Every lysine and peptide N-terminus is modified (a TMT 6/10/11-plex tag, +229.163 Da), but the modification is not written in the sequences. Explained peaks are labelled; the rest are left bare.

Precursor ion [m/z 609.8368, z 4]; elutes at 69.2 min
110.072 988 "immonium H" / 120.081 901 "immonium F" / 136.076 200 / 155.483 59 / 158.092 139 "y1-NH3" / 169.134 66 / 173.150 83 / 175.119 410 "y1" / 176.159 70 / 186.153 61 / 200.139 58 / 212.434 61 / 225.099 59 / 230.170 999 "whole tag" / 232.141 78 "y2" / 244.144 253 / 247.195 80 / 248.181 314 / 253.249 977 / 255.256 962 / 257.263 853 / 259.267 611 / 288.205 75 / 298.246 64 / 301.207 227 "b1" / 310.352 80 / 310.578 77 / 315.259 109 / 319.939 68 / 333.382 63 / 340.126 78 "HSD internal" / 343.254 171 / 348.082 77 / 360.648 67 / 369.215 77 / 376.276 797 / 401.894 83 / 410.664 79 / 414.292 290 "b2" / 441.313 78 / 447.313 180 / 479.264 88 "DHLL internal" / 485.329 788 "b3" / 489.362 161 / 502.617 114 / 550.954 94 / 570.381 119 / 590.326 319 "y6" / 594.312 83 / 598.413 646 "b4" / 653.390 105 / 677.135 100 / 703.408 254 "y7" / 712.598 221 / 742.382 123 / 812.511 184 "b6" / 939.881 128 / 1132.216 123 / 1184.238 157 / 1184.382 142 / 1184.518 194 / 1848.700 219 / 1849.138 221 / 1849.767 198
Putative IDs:
1. AIALVDAFNHSDHLLGSTLGR (very strong, 99%)
Mods: only the fixed ones
Monoisotopic mass: 2435.3124 Da
Mass error: +2.3 ppm
Backbone bonds with an ion: 9 of 20
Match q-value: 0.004
Protein match: Acyl-coenzyme A oxidase (KIW84_025163, A0A9D5BAB3)
Protein positions: 600-620
Specificity: one end was not made by the enzyme

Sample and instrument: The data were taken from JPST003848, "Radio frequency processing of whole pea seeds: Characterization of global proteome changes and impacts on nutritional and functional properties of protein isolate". Sample: Lathyrus oleraceus subsp. oleraceus. Protein isolate from pea seeds, TMT labelling, fractionation into 8 fractions per plex, LC-MS/MS on Q Exactive. Conditions of this sample: material: seed protein isolate. Digested with trypsin. Acquired on Q Exactive.